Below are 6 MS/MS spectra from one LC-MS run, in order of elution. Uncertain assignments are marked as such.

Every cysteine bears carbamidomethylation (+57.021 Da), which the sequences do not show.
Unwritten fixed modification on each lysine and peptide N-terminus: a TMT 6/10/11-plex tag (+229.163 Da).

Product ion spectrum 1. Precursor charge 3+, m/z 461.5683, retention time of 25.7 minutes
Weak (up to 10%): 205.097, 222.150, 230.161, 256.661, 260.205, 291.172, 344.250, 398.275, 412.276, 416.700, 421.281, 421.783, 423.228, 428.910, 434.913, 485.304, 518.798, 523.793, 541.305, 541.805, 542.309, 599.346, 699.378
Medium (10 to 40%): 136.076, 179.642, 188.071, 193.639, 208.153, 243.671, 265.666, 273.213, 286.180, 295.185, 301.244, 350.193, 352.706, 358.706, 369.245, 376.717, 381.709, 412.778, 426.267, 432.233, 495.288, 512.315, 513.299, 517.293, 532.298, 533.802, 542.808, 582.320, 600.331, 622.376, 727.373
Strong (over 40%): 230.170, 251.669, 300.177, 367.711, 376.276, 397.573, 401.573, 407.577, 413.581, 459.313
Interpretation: RGSS[Phospho]YM[Oxidation]K
Estimated probability: 90%
Other possibilities: RGS[Phospho]SYM[Oxidation]K 5%
Too few site-determining ions to place the modification firmly.
Peak annotations, assuming the first:
ion	m/z
imm. Y	136.076
b1 2+	193.639
b2 2+	222.150
tag ion	230.170
b3-H2O 2+	256.661
b3 2+	265.666
b4-H3PO4 2+	300.177
y1	376.276
b5-H3PO4 2+	381.709
b2-NH3	426.267
p-H3PO4 3+	428.910
y2-CH4SO	459.313
b3-H2O	512.315
b3-NH3	513.299
b4-H3PO4	599.346
y3-CH4SO	622.376

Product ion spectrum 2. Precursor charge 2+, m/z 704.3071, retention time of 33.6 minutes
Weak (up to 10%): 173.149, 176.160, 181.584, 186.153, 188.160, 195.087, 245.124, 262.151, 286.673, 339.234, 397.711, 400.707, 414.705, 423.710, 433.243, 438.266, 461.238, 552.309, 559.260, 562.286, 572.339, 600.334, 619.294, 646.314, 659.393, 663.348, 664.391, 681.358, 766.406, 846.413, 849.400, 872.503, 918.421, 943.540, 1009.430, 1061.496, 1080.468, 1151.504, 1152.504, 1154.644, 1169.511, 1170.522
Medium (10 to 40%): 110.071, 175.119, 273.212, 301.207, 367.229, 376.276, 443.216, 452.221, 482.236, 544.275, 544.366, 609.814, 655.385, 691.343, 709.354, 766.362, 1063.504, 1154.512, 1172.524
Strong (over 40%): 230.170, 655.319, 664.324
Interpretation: ACT[Phospho]FHGYSR
Estimated probability: 99%
Peak annotations:
ion	m/z
imm. H	110.071
y1	175.119
tag ion	230.170
y2-NH3	245.124
y2	262.151
a1	273.212
b1	301.207
b5-H3PO4 2+	414.705
a2	433.243
b6-H3PO4 2+	443.216
b2	461.238
y4	482.236
b3-H3PO4	544.275
y5	619.294
p-H3PO4 2+	655.319
b4-H3PO4	691.343
y6	766.362
y7-H3PO4	849.400
y8-H3PO4	1009.430

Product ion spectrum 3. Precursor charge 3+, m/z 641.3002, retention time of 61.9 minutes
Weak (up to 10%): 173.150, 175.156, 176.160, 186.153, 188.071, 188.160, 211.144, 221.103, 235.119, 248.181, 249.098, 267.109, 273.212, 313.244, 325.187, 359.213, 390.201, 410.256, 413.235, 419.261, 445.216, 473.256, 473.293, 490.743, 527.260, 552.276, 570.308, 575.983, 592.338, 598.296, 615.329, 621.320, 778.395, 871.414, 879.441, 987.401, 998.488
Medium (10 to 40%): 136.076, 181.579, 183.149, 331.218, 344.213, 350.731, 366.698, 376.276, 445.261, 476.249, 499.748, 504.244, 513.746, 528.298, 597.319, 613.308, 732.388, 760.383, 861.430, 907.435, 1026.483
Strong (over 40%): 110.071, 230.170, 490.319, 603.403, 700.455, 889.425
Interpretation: TNT[Phospho]SY[Phospho]EHPLNK
Estimated probability: 75%
Other possibilities: TNTS[Phospho]Y[Phospho]EHPLNK 20%
Too few site-determining ions to place the modification firmly.
Peak annotations, assuming the first:
ion	m/z
imm. H	110.071
imm. Y	136.076
internal-PL-CO	183.149
internal-PL	211.144
tag ion	230.170
internal-HP	235.119
internal-EH-H2O	249.098
internal-EH	267.109
internal-PLN	325.187
b1	331.218
y4 2+	350.731
y1	376.276
y5 2+	419.261
b2	445.261
y2-NH3	473.293
y2	490.319
b3-H3PO4	528.298
y3	603.403
b4-H3PO4	615.329
y4	700.455
b6-H3PO4	987.401

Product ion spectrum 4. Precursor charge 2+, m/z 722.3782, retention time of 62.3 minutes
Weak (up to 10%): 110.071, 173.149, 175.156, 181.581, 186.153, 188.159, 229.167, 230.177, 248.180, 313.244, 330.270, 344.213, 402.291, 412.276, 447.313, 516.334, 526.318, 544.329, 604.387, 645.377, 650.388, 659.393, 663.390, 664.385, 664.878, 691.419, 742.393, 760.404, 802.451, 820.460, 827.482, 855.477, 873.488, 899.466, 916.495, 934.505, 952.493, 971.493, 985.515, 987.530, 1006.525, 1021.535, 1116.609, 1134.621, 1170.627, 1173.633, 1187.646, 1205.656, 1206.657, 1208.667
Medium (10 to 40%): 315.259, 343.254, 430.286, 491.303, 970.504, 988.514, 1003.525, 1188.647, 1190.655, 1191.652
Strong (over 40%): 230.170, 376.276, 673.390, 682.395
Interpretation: LSNES[Phospho]IDK
Estimated probability: 55%
Other possibilities: LS[Phospho]NESIDK 45%
Too few site-determining ions to place the modification firmly.
Peak annotations, assuming the first:
ion	m/z
tag ion	230.170
a1	315.259
b1	343.254
y1	376.276
a2	402.291
b2-H2O	412.276
b2	430.286
y2	491.303
a3	516.334
b3-H2O	526.318
b3	544.329
y3	604.387
p-H3PO4 2+	673.390
b5-H3PO4	742.393
y5-H3PO4	802.451
b6-H3PO4	855.477
y6-H3PO4	916.495
b7-H3PO4	970.504
y7-H3PO4	1003.525

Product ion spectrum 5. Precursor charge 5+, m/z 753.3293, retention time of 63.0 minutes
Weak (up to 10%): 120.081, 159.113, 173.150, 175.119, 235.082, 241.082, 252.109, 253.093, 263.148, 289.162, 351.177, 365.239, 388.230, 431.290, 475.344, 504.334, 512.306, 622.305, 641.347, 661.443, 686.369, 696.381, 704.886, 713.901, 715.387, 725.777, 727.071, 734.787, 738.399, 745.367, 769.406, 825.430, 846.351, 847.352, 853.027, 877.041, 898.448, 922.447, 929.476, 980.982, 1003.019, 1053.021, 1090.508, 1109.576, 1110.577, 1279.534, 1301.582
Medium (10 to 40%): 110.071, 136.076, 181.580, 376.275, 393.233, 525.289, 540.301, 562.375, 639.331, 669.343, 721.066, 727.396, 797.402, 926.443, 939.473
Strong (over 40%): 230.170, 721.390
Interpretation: YFEQEYGSDQHDQRNNS[Phospho]MDAVNSVNHVNR
Estimated probability: 45%
Other possibilities: YFEQEYGS[Phospho]DQHDQRNNSMDAVNSVNHVNR 45%; YFEQEY[Phospho]GSDQHDQRNNSMDAVNSVNHVNR 5%
Too few site-determining ions to place the modification firmly.
Peak annotations, assuming the first:
ion	m/z
imm. H	110.071
imm. F	120.081
imm. Y	136.076
y1	175.119
tag ion	230.170
internal-NH	252.109
internal-HD	253.093
y4 2+	263.148
y2	289.162
internal-VNH	351.177
a1	365.239
y3	388.230
b1	393.233
a2	512.306
y4	525.289
b2	540.301
y5-NH3	622.305
y5	639.331
a3	641.347
b3	669.343
y6	738.399
a4	769.406
b4	797.402
y7	825.430
a5	898.448
y8-NH3	922.447
b5	926.443
y8	939.473
y10	1109.576
y10 isotope	1110.577

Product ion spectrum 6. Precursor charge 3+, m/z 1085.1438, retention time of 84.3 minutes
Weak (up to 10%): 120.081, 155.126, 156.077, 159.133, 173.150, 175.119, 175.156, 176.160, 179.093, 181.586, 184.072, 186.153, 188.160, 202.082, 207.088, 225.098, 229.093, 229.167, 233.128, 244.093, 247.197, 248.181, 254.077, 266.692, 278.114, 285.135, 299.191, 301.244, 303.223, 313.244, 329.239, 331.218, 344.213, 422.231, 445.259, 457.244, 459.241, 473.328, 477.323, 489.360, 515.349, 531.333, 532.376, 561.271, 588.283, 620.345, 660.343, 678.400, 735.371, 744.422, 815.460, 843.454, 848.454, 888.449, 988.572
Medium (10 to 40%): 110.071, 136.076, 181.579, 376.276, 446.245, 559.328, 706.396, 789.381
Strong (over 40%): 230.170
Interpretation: TDLFHS[Phospho]TYSSDEY[Phospho]NSEVQNDRK
Estimated probability: 10%
Other possibilities: TDLFHSTY[Phospho]SSDEY[Phospho]NSEVQNDRK 5%; TDLFHS[Phospho]TYSSDEYNS[Phospho]EVQNDRK 5%; TDLFHS[Phospho]TYSS[Phospho]DEYNSEVQNDRK 5%; something unlisted 75%
Too few site-determining ions to place the modification firmly.
Peak annotations, assuming the first:
ion	m/z
imm. H	110.071
imm. F	120.081
imm. Y	136.076
internal-NS-H2O	184.072
internal-NS	202.082
tag ion	230.170
y2 2+	266.692
internal-FH	285.135
a1	303.223
b1	331.218
y1	376.276
b5 2+	422.231
y5 2+	445.259
b2	446.245
y2-NH3	515.349
a3	531.333
y2	532.376
b3	559.328
a4	678.400
b4	706.396
y4-NH3	744.422
a5	815.460
b5	843.454
y6	988.572

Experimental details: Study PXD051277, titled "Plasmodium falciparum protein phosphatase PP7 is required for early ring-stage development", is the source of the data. Species of origin: Plasmodium falciparum 3D7. Sample details: strain: 3D7 DiCre PP7-HA:loxP; material: schizonts (saponin-lysed parasite pellet); medium: RPMI 1640 with Albumax II in human erythrocytes; extract: SMOAC phosphopeptide enrichment, basic reversed-phase fractionation; tmt channels: vehicle (DMSO) vs rapamycin-induced PP7 disruption, 5 each; fraction: fraction 4. Proteolytic enzyme: trypsin. For these measurements the instrument was Orbitrap Eclipse and fragmentation was done by HCD.